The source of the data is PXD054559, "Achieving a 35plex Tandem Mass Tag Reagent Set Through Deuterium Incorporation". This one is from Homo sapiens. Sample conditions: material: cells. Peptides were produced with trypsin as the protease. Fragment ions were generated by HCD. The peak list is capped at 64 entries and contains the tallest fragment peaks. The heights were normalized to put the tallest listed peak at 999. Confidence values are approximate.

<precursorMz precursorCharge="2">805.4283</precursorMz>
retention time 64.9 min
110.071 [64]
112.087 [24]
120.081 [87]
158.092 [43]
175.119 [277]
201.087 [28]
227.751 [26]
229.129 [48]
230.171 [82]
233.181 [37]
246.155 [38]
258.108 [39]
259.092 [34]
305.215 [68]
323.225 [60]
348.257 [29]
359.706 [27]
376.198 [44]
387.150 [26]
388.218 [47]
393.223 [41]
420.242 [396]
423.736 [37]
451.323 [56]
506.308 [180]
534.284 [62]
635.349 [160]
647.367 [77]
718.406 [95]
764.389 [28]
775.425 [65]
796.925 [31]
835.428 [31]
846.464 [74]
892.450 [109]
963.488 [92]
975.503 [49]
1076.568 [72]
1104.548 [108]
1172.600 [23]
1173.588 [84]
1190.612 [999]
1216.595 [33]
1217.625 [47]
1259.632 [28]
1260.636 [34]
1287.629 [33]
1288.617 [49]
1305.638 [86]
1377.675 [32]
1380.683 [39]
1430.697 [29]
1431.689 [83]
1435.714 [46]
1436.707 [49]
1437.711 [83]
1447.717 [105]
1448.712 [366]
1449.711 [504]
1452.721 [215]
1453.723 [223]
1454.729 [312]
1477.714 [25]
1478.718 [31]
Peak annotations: {"175.119": "y1+ +R", "246.155": "y2+ +A", "393.223": "y3+ +F", "506.308": "y4+ +L", "635.349": "y5+ +E", "764.389": "y6+ +E", "835.428": "y7+ +A", "892.450": "y8+ +G", "963.488": "y9+ +A", "1076.568": "y10+ +L", "1190.612": "y11+ +N", "420.242": "b1+ +[+304.2071]-N[+0.9840]", "534.284": "b2+ +N", "647.367": "b3+ +L", "718.406": "b4+ +A", "775.425": "b5+ +G", "846.464": "b6+ +A", "975.503": "b7+ +E", "1104.548": "b8+ +E", "1217.625": "b9+ +L", "158.092": "y1-NH3+", "229.129": "y2-NH3+", "376.198": "y3-NH3+", "1172.600": "y11-H2O+", "1173.588": "y11-NH3+", "201.087": "internal-AE", "258.108": "internal-GAE", "259.092": "internal-EE", "387.150": "internal-GAEE", "112.087": "imm. R-NH3", "120.081": "imm. F", "305.215": "intact tag"}
Shortlist: {"[+304.2071]-N[+0.9840]NLAGAEELFAR": 0.99}
Modified residues: a TMTpro tag on the N-terminus and deamidation on N1; Molecular formula: C64[13C]7H113N17[15N]2O23; Monoisotopic mass: 1608.8432 Da; Intensity explained: 55%; Bonds covered: 11 of 11; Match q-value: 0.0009; Protein: Clathrin heavy chain 1 (CLTC, Q00610); Protein's organism: Homo sapiens